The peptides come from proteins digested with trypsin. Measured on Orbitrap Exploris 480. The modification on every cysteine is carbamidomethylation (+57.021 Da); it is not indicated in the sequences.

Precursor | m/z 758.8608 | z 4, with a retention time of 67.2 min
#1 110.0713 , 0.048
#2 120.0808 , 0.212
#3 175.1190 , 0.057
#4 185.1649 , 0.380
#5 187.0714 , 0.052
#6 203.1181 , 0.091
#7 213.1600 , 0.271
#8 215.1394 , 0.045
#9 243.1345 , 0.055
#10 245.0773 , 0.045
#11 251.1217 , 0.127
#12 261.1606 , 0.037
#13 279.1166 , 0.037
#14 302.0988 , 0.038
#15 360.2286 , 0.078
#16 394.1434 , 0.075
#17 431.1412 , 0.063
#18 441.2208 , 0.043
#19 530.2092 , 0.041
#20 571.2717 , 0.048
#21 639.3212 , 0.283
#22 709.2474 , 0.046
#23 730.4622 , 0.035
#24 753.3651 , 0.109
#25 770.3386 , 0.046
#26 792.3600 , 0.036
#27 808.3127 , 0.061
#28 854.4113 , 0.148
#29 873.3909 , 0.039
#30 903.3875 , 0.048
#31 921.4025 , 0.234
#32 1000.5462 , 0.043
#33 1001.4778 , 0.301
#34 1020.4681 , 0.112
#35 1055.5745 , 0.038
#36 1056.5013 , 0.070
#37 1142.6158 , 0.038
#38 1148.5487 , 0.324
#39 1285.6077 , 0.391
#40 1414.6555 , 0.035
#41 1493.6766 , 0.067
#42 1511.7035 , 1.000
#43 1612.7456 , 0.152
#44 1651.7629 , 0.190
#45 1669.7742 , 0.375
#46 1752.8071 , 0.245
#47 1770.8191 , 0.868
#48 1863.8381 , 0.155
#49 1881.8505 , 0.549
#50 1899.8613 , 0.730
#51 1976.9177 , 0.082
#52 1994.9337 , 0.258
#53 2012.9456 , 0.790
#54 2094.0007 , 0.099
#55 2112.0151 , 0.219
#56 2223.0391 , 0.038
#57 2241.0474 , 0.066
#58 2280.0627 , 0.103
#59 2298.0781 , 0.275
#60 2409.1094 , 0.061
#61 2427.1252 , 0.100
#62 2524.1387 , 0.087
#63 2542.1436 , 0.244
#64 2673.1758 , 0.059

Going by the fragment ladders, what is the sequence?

Converting the precursor at m/z 758.8608 (4+) to neutral mass gives 3031.414 Da.

y fragments, read from the C-terminus, starting with one water and one proton (19.018):
y1 175.1190: +156.1012 = R
y3 441.2208: +266.1018 = a gap that may be E + H (this step gives no order)
y5 639.3212: +198.1004 = a gap that may be P + T (this step gives no order)
y6 753.3651: +114.0439 = N
y7 854.4113: +101.0462 = T
y8 1001.4778: +147.0665 = F
y9 1148.5487: +147.0709 = F
y10 1285.6077: +137.0590 = H
y11 1414.6555: +129.0478 = E
y12 1511.7035: +97.0480 = P
y13 1612.7456: +101.0421 = T
y14 1669.7742: +57.0286 = G
y15 1770.8191: +101.0449 = T
y16 1899.8613: +129.0422 = E
y17 2012.9456: +113.0843 = L/I
y18 2112.0151: +99.0695 = V
y19 2241.0474: +129.0323 = E
y20 2298.0781: +57.0307 = G
y21 2427.1252: +129.0471 = E
y22 2542.1436: +115.0184 = D
y23 2673.1758: +131.0322 = M
From: last y ion; to: whole peptide (MH+); difference: 359.25 = a gap that this step does not resolve

Beginning at a proton (1.007), read the b ions from the N-terminus:
b2 213.1600: +212.1527 = a gap that may be L/I + V (this step gives no order)
b3 360.2286: +147.0686 = F
b(n) 792.3600: +432.1314 = a gap that this step does not resolve
b(n) 921.4025: +129.0425 = E
b(n) 1020.4681: +99.0656 = V
b(n) 2280.0627: +1259.5946 = a gap that this step does not resolve

The steps fix (212.1527 Da)FMDEGEVLETGTPEHFFTN(198.1004 Da)(266.1018 Da)R, where a mass stands for residues that they leave open. Read L as L or I.

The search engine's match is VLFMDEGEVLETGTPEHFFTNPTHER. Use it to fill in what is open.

212.1527 Da is VL, whose residues add up to 212.152.
198.1004 Da is PT, whose residues add up to 198.100.
266.1018 Da is HE, whose residues add up to 266.102.
The peptide's calculated mass is 3031.402 Da.

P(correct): 0.99
Peak assignments:
- 110.0713: imm. H
- 120.0808: imm. F
- 175.1190: y1
- 185.1649: a2
- 187.0714: internal-EG
- 213.1600: b2
- 215.1394: internal-LE-CO
- 243.1345: internal-LE
- 245.0773: internal-DE
- 251.1217: internal-FM-CO
- 261.1606: internal-LF
- 279.1166: internal-FM
- 302.0988: internal-DEG
- 360.2286: b3
- 394.1434: internal-FMD
- 431.1412: internal-DEGE
- 441.2208: y3
- 639.3212: y5
- 753.3651: y6
- 792.3600: b7
- 854.4113: y7
- 903.3875: b8-H2O
- 921.4025: b8
- 1001.4778: y8
- 1020.4681: b9
- 1056.5013: y18++
- 1148.5487: y9
- 1285.6077: y10
- 1414.6555: y11
- 1511.7035: y12
- 1612.7456: y13
- 1651.7629: y14-H2O
- 1669.7742: y14
- 1752.8071: y15-H2O
- 1770.8191: y15
- 1881.8505: y16-H2O
- 1899.8613: y16
- 1994.9337: y17-H2O
- 2012.9456: y17
- 2094.0007: y18-H2O
- 2112.0151: y18
- 2223.0391: y19-H2O
- 2241.0474: y19
- 2280.0627: b20
- 2298.0781: y20
- 2409.1094: y21-H2O
- 2427.1252: y21
- 2524.1387: y22-H2O
- 2542.1436: y22
- 2673.1758: y23